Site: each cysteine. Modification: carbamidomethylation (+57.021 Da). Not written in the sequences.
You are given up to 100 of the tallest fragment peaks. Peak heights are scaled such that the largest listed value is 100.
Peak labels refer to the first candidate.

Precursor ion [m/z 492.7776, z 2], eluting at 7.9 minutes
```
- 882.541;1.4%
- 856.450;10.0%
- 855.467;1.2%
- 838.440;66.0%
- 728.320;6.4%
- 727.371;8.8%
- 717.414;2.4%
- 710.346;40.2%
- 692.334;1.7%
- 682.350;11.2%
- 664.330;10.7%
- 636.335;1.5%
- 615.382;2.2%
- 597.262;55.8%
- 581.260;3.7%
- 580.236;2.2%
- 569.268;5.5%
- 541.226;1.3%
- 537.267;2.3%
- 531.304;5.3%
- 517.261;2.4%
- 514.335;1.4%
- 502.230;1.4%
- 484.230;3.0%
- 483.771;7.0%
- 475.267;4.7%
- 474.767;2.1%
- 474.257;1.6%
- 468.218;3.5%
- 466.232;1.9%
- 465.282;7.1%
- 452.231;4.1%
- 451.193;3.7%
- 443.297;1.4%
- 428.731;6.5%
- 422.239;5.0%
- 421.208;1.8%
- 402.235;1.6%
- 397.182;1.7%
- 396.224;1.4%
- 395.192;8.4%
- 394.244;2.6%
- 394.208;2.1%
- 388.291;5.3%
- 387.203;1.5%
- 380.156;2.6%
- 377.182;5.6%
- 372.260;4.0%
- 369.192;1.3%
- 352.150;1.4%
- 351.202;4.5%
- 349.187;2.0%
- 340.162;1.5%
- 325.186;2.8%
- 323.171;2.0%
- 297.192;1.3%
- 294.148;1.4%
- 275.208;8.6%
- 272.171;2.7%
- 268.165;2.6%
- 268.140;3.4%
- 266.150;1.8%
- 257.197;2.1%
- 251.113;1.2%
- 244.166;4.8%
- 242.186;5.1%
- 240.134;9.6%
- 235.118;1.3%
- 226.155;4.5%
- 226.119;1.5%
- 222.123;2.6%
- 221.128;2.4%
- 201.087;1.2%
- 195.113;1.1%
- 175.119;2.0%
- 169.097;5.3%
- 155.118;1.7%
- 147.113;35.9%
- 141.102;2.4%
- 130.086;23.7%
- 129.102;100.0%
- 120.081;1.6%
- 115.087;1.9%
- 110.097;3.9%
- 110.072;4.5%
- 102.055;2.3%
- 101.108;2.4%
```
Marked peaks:
y1 +K	147.113
y2 +K	275.208
y3 +L	388.291
y6 +EAE	717.414
b2 +[Gln->pyro-Glu]-QR	268.140
b3 +E	397.182
b4 +A	468.218
b5 +E	597.262
b6 +L	710.346
b7 +K	838.440
y1-H2O	129.102
y1-NH3	130.086
y2-H2O	257.197
b2-NH3	251.113
b3-NH3	380.156
b4-NH3	451.193
b5-NH3	580.236
b6-H2O	692.334
a3	369.192
a5	569.268
a6	682.350
precursor-H2O^2	483.771
internal-EA	201.087
internal-LK	242.186
immonium K	101.108
immonium E	102.055
Peptide: [Gln->pyro-Glu]-QREAELKK
Probability correct: 0.99
Elemental formula: C42H73N13O14; Monoisotopic mass: 983.5400 Da; Error: +0.7 ppm; Matched intensity: 66%; Protein match: Ankyrin repeat domain-containing protein 1 (ANKRD1, Q15327); Position in protein: 65-72

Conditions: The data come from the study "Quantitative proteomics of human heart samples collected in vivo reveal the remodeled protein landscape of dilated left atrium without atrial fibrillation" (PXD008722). The sample comes from Homo sapiens. Conditions of this sample: material: right atrium biopsy; clinical group: mitral valve regurgitation; fraction: 6. Digestion: trypsin. The fragmentation method was HCD, and the measurements were made on Q Exactive.